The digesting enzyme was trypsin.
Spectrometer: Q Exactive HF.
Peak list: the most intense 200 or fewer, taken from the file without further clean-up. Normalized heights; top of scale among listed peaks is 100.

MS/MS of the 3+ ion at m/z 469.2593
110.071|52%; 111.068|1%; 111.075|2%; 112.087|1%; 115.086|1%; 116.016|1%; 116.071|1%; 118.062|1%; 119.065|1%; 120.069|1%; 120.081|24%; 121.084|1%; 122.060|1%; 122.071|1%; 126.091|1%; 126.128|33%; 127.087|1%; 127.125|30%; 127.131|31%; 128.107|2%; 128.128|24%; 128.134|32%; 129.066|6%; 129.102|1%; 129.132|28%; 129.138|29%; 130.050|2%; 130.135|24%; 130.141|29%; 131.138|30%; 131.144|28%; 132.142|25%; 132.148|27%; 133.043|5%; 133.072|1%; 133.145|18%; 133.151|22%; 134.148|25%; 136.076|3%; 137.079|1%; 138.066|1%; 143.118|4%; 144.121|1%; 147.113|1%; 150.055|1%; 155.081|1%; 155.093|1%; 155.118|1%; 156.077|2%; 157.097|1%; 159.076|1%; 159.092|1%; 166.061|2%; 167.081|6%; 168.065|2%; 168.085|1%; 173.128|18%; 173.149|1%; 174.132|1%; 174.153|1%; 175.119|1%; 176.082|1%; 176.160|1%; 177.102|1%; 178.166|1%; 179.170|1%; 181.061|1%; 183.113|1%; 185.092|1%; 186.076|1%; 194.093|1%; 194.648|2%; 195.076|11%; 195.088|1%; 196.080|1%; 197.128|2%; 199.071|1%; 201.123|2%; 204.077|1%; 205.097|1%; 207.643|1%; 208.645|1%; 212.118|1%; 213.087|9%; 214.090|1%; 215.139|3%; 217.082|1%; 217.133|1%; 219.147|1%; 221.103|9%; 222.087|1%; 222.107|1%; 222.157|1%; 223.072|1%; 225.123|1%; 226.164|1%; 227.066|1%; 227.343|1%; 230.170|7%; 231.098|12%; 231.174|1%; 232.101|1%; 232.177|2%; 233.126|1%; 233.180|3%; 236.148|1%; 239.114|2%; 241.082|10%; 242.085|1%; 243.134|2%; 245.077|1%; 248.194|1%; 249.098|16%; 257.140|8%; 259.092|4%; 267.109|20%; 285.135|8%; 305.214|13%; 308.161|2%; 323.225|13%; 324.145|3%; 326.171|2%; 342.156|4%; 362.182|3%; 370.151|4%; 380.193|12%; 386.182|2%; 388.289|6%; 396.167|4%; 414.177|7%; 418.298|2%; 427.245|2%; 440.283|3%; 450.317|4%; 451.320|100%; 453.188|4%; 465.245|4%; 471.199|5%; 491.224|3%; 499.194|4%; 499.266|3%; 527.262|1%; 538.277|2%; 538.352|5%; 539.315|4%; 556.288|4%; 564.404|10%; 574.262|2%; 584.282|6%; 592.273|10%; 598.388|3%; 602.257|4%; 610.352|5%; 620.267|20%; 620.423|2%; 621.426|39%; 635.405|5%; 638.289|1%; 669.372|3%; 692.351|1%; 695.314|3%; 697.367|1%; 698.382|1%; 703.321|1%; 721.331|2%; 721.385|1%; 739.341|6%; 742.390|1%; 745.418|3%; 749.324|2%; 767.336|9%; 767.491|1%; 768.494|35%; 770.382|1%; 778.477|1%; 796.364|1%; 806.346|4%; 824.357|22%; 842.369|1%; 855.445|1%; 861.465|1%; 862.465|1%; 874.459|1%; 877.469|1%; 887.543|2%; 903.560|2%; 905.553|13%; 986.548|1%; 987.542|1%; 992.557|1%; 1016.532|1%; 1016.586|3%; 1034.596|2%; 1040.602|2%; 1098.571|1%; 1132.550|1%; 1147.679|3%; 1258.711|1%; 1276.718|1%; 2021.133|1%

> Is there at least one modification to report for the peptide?
Yes, the following: a TMTpro tag on K9.

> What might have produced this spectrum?
EEIEHFGIK(+304.21) - 99%

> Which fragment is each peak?
110.071	Imm-H
111.075	Imm-H+i
120.081	Imm-F
121.084	Imm-F+i
126.128	reporter
127.125	reporter
127.131	reporter
128.128	reporter
128.134	reporter
129.132	reporter
129.138	reporter
130.135	reporter
130.141	reporter
131.138	reporter
131.144	reporter
132.142	reporter
132.148	reporter
133.145	reporter
133.151	reporter
134.148	reporter
177.102	internal-FG-CO
205.097	internal-FG
215.139	internal-EI-CO
225.123	internal-EI-H2O
226.164	y1(2+)
231.098	a2
232.101	a2+i
239.114	internal-EH-CO
241.082	b2-H2O
242.085	b2-H2O+i
243.134	internal-EI
249.098	internal-EH-H2O
257.140	internal-HF-CO
259.092	b2
267.109	internal-EH
285.135	internal-HF
305.214	whole tag
342.156	internal-HFG
362.182	internal-IEH-H2O
380.193	internal-IEH
396.167	internal-EHF-H2O
414.177	internal-EHF
451.320	y1
471.199	internal-EHFG
527.262	internal-IEHF
564.404	y2
620.267	b5-H2O
621.426	y3
767.336	b6-H2O
768.494	y4
824.357	b7-H2O
842.369	b7
905.553	y5
1016.586	y6-H2O
1034.596	y6
1147.679	y7
1258.711	y8-H2O
1276.718	y8

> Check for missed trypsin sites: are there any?
None present.

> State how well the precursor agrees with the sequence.
From the calculated m/z, 469.2597, an error of -0.9 ppm follows.